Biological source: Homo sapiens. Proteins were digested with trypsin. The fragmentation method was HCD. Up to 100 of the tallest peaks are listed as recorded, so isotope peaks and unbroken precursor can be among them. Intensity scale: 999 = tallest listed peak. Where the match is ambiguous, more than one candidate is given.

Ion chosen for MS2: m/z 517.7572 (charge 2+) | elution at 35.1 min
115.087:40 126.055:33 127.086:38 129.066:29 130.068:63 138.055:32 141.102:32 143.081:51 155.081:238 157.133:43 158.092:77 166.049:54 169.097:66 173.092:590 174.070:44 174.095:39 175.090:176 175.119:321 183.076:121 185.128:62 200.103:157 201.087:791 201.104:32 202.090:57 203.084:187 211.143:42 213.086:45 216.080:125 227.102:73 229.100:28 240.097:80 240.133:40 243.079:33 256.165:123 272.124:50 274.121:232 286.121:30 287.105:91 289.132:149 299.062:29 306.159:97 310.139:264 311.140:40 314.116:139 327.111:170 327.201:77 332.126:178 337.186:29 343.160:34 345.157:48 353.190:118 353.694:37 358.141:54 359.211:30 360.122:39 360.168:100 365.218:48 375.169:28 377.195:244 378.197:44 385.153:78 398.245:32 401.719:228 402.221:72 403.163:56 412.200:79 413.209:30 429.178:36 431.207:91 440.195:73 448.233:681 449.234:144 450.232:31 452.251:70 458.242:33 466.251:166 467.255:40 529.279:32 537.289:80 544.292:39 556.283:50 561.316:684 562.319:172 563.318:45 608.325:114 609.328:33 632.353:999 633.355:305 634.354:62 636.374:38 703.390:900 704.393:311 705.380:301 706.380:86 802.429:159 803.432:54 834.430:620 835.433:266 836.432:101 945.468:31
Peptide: AQ(deam)MAALAAMR - 99%
Calculated monoisotopic mass: 1033.5049 Da
Precursor mass error: -4.9 ppm
Bond coverage: 8 of 9
From protein: AT-rich interactive domain-containing protein 3A (ARID3A, Q99856)
Residues: 57-66
Species: Homo sapiens
Peak identities:
mz,ion
115.09,internal AA-CO
143.08,internal AA
157.13,internal AL-CO
158.09,y1-NH3
173.09,a2
174.10,a2 isotope
175.09,internal MA-CO
175.12,y1
183.08,b2-H2O
185.13,internal AL
201.09,b2
202.09,b2 isotope
203.08,internal MA
256.17,internal AAL
274.12,internal MAA
289.13,y2-NH3
306.16,y2
314.12,b3-H2O
327.20,internal AALA
332.13,b3
360.17,y3-NH3
375.17,a4
377.20,y3
378.20,y3 isotope
385.15,b4-H2O
403.16,b4
431.21,y4-NH3
448.23,y4
449.23,y4 isotope
544.29,y5-NH3
561.32,y5
562.32,y5 isotope
563.32,y5 2nd isotope
632.35,y6
633.36,y6 isotope
634.35,y6 2nd isotope
703.39,y7
704.39,y7 isotope
834.43,y8
835.43,y8 isotope
836.43,y8 2nd isotope